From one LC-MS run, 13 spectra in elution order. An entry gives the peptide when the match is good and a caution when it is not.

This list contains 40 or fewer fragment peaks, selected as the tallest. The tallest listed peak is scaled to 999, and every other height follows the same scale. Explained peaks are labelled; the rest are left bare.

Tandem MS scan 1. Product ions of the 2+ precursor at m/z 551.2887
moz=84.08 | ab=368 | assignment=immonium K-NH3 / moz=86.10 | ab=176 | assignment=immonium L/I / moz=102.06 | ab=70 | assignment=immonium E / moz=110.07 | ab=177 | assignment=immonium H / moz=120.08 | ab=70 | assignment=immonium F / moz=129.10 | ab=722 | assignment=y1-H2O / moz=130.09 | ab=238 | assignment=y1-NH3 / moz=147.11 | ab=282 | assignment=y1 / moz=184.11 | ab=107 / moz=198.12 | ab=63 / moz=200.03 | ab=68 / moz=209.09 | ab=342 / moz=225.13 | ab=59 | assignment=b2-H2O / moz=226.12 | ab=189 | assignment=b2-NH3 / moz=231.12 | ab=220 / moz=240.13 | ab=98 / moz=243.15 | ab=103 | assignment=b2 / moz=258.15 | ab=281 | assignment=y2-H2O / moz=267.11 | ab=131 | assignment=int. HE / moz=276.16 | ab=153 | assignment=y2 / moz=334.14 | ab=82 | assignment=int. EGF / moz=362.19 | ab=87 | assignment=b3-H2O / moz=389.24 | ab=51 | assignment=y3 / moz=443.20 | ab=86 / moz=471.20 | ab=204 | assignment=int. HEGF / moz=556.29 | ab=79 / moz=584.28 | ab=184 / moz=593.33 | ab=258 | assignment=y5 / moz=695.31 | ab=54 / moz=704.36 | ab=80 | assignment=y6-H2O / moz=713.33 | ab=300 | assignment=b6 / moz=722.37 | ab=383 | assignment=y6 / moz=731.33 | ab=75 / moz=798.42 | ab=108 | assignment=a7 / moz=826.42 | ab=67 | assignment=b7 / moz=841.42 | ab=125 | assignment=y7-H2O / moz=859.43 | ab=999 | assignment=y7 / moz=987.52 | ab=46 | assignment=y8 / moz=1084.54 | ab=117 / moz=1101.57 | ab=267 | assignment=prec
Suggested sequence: NKHEGFIEK (confidence 0.99)
Share of listed intensity explained: 80%; Bonds covered: 7 of 8

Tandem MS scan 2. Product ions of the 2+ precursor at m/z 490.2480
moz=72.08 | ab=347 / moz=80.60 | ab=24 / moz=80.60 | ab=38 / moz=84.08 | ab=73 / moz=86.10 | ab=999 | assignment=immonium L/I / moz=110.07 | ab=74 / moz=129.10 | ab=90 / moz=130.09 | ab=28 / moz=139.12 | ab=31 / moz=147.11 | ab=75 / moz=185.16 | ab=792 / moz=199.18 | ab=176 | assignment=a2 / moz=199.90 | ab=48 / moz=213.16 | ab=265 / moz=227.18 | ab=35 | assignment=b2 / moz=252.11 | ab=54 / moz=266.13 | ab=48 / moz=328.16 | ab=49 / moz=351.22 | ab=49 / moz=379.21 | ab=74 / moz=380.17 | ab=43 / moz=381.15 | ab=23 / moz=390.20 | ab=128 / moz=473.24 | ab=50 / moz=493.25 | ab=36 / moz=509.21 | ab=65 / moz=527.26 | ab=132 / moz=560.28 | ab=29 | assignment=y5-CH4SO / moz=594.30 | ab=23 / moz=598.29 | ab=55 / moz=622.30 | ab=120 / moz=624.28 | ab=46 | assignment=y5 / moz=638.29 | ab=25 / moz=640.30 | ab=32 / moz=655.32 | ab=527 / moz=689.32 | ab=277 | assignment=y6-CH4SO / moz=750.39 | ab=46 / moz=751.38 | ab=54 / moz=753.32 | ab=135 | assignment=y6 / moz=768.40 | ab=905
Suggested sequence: IIETSM[Oxidation]NR (confidence 0.90)
Share of listed intensity explained: 28%; Bonds covered: 2 of 7

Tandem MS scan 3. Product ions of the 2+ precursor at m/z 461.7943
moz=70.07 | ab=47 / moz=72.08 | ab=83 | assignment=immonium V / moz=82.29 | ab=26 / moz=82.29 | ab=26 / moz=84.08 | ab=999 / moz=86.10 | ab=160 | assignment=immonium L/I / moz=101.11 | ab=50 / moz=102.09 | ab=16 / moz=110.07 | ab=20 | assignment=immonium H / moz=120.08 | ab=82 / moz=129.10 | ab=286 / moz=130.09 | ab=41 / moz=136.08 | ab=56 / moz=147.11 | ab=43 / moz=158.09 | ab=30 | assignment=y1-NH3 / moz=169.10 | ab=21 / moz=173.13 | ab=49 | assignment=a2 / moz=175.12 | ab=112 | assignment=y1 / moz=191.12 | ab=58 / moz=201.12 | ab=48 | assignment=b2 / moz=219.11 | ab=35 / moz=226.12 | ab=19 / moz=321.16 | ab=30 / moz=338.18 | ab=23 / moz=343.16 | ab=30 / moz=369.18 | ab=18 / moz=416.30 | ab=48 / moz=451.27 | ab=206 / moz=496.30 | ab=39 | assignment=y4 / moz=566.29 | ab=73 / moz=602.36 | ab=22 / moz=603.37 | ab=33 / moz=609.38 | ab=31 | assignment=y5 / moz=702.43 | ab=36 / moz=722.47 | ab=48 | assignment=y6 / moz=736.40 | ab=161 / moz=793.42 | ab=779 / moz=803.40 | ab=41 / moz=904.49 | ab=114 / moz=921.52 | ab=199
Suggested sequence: TVIIIAHR (confidence 0.90)
Share of listed intensity explained: 15%; Bonds covered: 4 of 7
Another precursor seems to contribute: KGGLDLYR, charge 2, m/z 461.26; its peaks: 338.18 y2, 451.27 y3, 566.29 y4, 736.40 y6, 793.42 y7

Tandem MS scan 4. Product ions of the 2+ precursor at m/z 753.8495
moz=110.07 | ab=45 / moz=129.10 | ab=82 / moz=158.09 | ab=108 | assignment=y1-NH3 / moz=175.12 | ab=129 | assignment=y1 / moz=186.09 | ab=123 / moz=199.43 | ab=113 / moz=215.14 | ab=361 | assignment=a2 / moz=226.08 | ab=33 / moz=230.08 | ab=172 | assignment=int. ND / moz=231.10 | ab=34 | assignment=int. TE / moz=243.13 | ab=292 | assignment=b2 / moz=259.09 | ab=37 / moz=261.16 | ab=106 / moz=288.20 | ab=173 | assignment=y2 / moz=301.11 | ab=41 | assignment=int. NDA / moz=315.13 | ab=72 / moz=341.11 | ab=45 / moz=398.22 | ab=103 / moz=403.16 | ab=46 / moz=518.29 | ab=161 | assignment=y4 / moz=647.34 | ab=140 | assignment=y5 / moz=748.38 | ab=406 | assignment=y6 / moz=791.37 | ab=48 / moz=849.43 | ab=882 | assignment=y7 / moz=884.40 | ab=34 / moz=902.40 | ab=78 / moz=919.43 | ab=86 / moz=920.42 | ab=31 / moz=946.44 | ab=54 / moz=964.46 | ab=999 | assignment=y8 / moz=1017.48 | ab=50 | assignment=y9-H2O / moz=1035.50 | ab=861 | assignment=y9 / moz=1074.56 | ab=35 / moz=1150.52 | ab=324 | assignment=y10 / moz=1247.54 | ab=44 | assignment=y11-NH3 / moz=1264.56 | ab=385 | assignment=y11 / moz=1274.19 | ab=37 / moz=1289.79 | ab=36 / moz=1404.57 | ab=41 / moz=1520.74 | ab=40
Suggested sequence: LENDADTTETEIR (confidence 0.99)
Share of listed intensity explained: 81%; Bonds covered: 10 of 12

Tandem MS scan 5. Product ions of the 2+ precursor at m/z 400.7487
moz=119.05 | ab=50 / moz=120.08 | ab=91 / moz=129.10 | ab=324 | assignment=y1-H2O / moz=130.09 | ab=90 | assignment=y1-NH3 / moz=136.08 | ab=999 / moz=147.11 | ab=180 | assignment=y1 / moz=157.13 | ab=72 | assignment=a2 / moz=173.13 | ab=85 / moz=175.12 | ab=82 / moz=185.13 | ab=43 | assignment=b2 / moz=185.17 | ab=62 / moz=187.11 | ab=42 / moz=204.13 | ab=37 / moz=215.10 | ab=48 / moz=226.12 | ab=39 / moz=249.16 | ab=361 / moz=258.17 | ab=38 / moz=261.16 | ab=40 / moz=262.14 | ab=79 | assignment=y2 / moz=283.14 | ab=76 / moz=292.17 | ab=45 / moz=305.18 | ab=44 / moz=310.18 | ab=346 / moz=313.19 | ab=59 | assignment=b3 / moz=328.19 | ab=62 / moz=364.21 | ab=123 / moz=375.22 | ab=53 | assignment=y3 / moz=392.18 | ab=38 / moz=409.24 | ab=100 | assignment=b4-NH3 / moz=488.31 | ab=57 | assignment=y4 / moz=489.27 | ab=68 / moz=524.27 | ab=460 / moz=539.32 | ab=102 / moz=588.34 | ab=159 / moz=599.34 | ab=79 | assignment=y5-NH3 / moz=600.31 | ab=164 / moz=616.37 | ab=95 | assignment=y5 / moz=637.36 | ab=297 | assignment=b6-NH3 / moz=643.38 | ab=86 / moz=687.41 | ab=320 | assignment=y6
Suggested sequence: IAQLLDK (confidence 0.99)
Share of listed intensity explained: 33%; Bonds covered: 6 of 6

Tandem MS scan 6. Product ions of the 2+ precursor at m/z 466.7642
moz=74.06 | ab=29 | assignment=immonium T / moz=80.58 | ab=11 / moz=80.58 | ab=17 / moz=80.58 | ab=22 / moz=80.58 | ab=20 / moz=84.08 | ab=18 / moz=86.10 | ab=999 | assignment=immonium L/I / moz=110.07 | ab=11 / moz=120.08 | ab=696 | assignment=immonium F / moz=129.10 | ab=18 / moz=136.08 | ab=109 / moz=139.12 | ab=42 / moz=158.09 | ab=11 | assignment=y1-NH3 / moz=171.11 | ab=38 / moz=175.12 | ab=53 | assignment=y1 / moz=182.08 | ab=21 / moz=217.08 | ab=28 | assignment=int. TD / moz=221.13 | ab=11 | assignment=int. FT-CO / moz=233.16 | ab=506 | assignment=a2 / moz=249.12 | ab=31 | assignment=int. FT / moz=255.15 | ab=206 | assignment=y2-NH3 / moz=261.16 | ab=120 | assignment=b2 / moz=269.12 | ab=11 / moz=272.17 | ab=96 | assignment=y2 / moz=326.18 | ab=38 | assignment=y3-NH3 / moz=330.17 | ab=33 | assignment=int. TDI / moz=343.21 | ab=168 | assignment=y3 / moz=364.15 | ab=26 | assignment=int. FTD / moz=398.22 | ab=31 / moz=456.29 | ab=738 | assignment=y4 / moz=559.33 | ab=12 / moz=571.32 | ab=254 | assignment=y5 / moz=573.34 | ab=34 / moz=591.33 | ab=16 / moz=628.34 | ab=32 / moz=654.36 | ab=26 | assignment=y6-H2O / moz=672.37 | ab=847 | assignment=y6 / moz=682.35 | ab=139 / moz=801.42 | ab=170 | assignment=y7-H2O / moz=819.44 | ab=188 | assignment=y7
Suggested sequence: LFTDIAPR (confidence 0.99)
Share of listed intensity explained: 90%; Bonds covered: 7 of 7

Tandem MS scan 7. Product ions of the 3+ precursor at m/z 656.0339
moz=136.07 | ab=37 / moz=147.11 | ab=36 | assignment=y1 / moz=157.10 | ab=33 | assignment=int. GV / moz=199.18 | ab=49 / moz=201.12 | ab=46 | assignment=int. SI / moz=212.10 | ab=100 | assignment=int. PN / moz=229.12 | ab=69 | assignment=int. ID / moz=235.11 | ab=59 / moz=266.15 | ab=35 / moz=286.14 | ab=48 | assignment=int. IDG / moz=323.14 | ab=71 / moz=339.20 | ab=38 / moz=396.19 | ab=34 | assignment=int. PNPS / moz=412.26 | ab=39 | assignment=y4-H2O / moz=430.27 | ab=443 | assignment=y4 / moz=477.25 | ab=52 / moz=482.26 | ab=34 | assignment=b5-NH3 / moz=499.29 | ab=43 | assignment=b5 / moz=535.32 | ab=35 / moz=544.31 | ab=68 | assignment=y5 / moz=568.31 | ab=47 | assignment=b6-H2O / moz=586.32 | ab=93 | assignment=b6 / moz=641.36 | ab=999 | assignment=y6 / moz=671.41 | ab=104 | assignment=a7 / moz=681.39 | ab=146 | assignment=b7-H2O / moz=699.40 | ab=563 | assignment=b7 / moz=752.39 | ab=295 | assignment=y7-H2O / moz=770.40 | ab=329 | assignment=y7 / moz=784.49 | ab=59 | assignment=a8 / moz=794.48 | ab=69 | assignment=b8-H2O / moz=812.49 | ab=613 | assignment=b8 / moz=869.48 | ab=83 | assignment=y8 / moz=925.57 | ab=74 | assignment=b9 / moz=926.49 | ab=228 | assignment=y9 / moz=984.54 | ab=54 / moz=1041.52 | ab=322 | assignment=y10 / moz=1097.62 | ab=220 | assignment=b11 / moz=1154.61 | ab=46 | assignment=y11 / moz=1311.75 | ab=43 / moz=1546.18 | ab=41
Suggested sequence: KAGIESIIIDGVEPNPSVK (confidence 0.99)
Share of listed intensity explained: 91%; Bonds covered: 12 of 18

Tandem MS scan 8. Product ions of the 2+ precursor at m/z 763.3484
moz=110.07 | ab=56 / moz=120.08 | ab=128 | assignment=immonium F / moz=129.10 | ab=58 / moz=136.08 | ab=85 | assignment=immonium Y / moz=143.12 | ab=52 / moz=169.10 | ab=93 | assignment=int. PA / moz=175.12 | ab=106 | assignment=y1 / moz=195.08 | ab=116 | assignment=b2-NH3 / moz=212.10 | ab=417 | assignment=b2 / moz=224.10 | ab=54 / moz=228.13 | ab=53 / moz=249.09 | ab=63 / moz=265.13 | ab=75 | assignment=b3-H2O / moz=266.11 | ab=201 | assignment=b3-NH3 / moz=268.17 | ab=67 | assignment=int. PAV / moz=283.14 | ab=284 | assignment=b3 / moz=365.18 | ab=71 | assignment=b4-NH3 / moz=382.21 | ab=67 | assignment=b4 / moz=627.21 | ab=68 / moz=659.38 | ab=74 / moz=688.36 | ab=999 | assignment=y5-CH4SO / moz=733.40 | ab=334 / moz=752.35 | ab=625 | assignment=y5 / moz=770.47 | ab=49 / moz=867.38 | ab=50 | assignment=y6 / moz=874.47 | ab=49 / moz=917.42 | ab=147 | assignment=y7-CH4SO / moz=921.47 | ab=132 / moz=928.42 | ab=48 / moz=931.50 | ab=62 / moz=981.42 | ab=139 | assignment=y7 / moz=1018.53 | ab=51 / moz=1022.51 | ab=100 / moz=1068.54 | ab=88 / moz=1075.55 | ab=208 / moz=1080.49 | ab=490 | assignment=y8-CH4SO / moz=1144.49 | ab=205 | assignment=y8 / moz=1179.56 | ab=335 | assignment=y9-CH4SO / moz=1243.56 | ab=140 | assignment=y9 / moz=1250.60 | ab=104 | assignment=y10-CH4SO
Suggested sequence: NPAVYNDPFM[Oxidation]WR (confidence 0.99)
Share of listed intensity explained: 76%; Bonds covered: 7 of 11
Another precursor seems to contribute: TKLNSLIVTEIGSGNTSINLGR, charge 3, m/z 763.09; its peaks: 659.38 y6, 770.47 b7, 874.47 y8, 931.50 y9, 1018.53 y10, 1075.55 y11

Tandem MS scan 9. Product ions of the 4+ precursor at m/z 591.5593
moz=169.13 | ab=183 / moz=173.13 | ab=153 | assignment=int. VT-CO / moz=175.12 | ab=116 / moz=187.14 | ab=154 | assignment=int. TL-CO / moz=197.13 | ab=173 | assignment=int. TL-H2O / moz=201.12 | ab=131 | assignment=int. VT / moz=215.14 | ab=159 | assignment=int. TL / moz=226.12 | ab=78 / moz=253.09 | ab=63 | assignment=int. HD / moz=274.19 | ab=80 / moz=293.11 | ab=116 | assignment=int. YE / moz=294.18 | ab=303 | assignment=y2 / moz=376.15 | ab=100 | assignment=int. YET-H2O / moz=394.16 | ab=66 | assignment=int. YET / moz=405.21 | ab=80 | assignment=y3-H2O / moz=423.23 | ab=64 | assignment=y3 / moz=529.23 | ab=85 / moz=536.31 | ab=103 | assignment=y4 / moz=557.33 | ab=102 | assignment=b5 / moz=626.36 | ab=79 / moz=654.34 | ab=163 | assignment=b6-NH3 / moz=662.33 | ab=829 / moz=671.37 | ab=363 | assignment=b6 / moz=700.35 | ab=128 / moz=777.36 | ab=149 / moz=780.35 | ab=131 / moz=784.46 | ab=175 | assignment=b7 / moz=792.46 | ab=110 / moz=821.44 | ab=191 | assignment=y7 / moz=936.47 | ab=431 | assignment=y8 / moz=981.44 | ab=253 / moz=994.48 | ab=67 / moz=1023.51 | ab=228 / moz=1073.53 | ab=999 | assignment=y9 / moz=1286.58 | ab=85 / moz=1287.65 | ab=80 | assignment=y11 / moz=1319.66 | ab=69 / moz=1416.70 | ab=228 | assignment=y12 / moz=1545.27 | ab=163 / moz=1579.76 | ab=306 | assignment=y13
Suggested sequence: KVTLDNLYETIHDGEVLEFK (confidence 0.99)
Share of listed intensity explained: 62%; Bonds covered: 11 of 19

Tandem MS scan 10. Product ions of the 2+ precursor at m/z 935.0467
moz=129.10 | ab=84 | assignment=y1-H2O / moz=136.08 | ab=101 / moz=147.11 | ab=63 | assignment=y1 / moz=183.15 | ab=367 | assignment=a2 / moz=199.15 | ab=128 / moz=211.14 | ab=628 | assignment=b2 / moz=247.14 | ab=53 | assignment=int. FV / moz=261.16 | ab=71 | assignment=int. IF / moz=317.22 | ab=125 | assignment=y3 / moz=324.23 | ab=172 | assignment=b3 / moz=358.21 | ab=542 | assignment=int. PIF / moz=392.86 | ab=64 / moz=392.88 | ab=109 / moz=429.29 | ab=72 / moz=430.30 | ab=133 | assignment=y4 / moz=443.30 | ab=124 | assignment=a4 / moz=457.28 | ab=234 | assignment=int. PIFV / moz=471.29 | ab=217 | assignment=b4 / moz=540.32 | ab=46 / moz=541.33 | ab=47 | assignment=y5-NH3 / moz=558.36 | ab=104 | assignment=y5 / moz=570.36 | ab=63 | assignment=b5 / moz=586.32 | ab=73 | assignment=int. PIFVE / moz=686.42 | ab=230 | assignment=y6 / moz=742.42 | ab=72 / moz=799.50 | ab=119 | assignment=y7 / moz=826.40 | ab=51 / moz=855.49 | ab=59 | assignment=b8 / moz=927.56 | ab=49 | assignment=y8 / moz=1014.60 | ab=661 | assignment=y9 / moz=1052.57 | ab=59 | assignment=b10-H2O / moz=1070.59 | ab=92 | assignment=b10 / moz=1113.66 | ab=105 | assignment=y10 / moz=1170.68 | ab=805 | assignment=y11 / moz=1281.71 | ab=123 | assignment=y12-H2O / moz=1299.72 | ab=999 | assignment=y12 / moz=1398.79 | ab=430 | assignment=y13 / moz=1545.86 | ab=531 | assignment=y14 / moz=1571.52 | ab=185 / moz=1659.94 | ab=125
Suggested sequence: IPIFVEGVSQIQQIGIK (confidence 0.99)
Share of listed intensity explained: 89%; Bonds covered: 14 of 16

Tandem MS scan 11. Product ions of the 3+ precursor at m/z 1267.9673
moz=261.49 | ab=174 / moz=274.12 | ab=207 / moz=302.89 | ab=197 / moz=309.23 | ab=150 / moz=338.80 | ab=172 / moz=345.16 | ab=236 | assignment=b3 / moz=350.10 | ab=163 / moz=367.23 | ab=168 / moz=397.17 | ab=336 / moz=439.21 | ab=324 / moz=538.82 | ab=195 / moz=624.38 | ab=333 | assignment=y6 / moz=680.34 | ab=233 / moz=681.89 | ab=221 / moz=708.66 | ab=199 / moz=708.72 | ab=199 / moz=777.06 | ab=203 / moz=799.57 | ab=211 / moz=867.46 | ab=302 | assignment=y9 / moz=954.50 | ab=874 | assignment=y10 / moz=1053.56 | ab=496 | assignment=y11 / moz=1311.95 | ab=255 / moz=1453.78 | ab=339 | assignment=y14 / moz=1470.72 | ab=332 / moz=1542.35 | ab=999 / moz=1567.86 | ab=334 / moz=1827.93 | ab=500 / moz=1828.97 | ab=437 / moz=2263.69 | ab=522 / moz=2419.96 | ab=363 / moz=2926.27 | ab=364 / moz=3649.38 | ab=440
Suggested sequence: LAC[Carbamidomethyl]LENGEAC[Carbamidomethyl]VATSSGIGAISSSLWTLVSAGDHIVAGK (confidence 0.60)

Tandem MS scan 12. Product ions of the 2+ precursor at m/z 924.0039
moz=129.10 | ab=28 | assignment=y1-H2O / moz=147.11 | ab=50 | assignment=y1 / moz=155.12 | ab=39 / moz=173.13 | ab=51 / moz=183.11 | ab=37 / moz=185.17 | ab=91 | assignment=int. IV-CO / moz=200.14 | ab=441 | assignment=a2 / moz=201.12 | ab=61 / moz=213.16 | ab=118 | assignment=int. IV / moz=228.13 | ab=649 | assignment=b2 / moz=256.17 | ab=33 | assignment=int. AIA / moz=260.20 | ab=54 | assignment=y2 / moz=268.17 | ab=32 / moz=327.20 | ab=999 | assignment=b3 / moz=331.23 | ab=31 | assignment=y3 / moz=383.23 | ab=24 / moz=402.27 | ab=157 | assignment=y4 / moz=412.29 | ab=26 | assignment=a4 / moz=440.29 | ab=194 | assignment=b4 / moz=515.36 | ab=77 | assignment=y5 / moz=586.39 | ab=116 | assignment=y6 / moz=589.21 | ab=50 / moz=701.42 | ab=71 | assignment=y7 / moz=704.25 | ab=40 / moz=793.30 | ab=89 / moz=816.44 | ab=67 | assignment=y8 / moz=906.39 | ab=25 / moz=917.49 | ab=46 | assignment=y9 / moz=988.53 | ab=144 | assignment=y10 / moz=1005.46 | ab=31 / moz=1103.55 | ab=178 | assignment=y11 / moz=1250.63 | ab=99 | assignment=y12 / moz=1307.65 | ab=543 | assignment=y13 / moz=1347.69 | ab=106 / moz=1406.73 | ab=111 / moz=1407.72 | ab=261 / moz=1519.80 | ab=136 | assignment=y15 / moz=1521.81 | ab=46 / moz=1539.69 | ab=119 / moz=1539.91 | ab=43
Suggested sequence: NIVIVGFDATDDAIAAIK at M+1 (confidence 0.90)
Share of listed intensity explained: 79%; Bonds covered: 16 of 17

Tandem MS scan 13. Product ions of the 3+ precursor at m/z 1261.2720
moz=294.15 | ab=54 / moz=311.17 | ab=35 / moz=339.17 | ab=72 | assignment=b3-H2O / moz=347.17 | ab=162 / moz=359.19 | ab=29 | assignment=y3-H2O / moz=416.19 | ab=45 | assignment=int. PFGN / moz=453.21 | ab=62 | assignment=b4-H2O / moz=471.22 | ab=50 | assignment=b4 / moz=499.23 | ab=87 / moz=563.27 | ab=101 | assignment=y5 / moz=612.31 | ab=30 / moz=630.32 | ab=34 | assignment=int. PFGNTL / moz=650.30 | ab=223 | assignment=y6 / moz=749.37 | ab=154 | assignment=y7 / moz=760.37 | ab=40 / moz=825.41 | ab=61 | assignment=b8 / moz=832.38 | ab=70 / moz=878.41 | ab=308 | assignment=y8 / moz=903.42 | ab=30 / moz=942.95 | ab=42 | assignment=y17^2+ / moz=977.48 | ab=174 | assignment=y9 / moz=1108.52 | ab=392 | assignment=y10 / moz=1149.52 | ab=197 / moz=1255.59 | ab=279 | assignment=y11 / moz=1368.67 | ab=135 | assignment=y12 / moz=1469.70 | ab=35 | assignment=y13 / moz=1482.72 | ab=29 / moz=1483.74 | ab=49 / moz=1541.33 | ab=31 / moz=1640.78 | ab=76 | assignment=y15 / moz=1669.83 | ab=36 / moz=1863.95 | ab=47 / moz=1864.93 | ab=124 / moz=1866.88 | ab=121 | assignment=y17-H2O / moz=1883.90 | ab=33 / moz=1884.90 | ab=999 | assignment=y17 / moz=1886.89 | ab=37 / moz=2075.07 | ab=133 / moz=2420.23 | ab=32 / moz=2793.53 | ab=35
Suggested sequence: ENINPGSITFNDAYTFLPFGNTLFMVEVSGEETK (confidence 0.90)
Share of listed intensity explained: 72%; Bonds covered: 13 of 33

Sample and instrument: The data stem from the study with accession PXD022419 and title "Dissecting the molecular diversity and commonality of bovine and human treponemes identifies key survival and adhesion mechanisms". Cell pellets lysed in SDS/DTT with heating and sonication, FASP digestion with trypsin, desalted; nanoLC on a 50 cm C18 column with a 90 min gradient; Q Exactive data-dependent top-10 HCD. Conditions of this sample: organism: Treponema phagedenis; material: cell pellet. Digestion protease: trypsin. Instrument for these spectra: Q Exactive.